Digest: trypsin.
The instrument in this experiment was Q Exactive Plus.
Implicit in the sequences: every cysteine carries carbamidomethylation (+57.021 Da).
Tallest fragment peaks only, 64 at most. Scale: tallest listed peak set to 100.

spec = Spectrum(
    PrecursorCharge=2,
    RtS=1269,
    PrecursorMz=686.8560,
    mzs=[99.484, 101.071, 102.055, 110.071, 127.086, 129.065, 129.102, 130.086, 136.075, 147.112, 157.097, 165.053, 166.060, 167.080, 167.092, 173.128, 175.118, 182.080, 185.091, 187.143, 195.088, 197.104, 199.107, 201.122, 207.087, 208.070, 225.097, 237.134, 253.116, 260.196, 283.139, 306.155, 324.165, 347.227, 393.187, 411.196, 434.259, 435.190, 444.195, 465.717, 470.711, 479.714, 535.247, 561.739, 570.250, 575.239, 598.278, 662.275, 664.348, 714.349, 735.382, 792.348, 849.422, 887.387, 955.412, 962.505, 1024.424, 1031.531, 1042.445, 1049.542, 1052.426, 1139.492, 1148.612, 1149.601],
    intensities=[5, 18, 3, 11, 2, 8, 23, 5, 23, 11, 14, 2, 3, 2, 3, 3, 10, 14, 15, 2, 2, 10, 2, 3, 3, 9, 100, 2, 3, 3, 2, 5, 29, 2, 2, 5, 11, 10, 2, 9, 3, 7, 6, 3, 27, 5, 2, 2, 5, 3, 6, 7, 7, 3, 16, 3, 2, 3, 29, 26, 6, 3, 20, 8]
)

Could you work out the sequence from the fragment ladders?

For precursor m/z 686.8560 and charge 2+: neutral mass 1371.697 Da.

y ions, from the C-terminus, starting at water plus a proton (19.018):
y1 147.112: +128.094 = K
y2 260.196: +113.084 = L/I
y3 347.227: +87.031 = S
y4 434.259: +87.032 = S
y6 664.348: +230.089 = a gap that fits E + T, or M + V (order open)
y7 735.382: +71.034 = A
y8 849.422: +114.040 = N
y9 962.505: +113.083 = L/I
y10 1049.542: +87.037 = S
y11 1148.612: +99.070 = V
Taking the last y ion from MH+ leaves 224.09 = a gap that fits H + S (order open)

The b series is read from the N-terminus and starts from a proton (1.007):
b2 225.097: +224.090 = a gap that fits H + S (order open)
b3 324.165: +99.068 = V
b4 411.196: +87.031 = S

Together the steps give [224.090]VSLNA[230.089]SSLK, with each open stretch written as its mass. Mass does not tell L from I, so L stands for either.

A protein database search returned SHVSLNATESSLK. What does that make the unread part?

- SH: calculated 224.091, observed 224.090
- TE: calculated 230.090, observed 230.089
The whole peptide comes to 1371.699 Da, against 1371.697 measured.

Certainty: 99%
Annotation: 147.112 (y1), 260.196 (y2), 347.227 (y3), 434.259 (y4), 664.348 (y6), 735.382 (y7), 849.422 (y8), 962.505 (y9), 1049.542 (y10), 1148.612 (y11), 225.097 (b2), 324.165 (b3), 411.196 (b4), 129.102 (y1-18), 130.086 (y1-17), 1031.531 (y10-18), 207.087 (b2-18), 306.155 (b3-18), 393.187 (b4-18), 197.104 (a2), 173.128 (int. SL-28), 201.122 (int. SL), 237.134 (int. HV), 102.055 (Imm-E), 110.071 (Imm-H)